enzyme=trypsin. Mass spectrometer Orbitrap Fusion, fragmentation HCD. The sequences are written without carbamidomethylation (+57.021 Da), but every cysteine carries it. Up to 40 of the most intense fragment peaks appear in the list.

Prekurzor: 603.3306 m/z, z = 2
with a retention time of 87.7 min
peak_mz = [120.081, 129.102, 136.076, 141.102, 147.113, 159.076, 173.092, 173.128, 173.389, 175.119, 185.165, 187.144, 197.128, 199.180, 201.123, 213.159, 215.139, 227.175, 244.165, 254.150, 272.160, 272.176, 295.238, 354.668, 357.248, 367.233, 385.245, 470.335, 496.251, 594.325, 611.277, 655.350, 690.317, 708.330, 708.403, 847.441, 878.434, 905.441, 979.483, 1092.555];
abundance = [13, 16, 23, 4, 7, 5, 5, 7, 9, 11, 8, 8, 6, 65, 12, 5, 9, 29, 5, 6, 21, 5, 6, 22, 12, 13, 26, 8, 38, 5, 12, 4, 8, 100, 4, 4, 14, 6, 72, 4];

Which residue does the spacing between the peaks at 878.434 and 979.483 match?
The interval measures 101.049 and matches threonine (T), residue mass 101.048.

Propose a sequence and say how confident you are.
IITGLPDTYGR
ID confidence: confident

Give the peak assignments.
imm. Y at 136.076 | int TG at 159.076 | y1 at 175.119 | int IT-CO at 187.144 | int IT-H2O at 197.128 | a2 at 199.180 | int IT at 215.139 | b2 at 227.175 | int ITG-H2O at 254.150 | int ITG at 272.160 | y6++ at 354.668 | a4 at 357.248 | b4-H2O at 367.233 | b4 at 385.245 | y4 at 496.251 | precursor-H2O++ at 594.325 | y5 at 611.277 | y6-H2O at 690.317 | y6 at 708.330 | y8 at 878.434 | y9 at 979.483

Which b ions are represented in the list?
b2 and b4.